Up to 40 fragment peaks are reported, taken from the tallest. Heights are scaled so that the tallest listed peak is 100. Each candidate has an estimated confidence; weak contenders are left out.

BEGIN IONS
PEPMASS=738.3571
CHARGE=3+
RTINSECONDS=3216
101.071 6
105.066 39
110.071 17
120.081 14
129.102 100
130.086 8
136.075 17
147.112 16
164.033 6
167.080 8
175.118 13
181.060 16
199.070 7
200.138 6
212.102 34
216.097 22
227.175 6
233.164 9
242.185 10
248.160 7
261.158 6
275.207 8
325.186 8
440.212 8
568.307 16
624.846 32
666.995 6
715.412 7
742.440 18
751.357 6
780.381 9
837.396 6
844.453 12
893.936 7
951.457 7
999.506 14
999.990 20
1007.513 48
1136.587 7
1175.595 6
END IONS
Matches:
1. SQPNLDTCAFHEQPELQKK (90%)
Modifications: none
Precursor mass error: -4.0 ppm
Explained intensity: 42%
Observed mass: 2212.049 Da
Matched peaks:
immonium Q 101.071
immonium H 110.071
immonium F 120.081
y1-H2O+ 129.102
y1-NH3+ 130.086
y1+ 147.112
b2-NH3+ 199.070
b2+ 216.097
y2+ 275.207
internal PNL 325.186
internal PNLD 440.212
y6+ 742.440
y14++ 837.396
y15++ 893.936
y9+ 1136.587

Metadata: Organisms in this study: Mycobacterium tuberculosis and Homo sapiens. Peptides were generated by digestion with trypsin. Measured on Q Exactive (HCD).